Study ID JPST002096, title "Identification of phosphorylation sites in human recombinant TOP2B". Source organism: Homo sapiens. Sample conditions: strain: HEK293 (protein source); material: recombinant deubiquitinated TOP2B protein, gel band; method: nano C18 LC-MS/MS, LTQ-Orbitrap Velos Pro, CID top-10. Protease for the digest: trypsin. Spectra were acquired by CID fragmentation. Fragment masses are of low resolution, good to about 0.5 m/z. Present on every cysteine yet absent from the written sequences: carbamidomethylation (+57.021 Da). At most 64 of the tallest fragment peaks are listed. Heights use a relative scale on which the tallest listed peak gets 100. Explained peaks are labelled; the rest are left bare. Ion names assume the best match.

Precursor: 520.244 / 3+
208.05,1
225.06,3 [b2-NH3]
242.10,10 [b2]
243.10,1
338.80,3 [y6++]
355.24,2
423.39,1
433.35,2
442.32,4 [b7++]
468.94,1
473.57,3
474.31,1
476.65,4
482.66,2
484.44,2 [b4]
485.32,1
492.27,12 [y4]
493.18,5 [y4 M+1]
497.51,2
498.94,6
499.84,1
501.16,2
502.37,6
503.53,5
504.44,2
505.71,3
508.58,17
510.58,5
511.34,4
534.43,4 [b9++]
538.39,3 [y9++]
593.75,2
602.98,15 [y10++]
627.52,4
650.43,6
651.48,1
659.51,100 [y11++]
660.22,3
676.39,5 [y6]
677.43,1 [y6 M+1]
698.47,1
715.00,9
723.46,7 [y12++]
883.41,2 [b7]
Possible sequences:
1. LQLEETM[Oxidation]PSPYGR plus a sodium ion in place of a proton (+21.982 Da), site not determined - 0.90
Taxon: Homo sapiens; Measured neutral mass: 1557.710 Da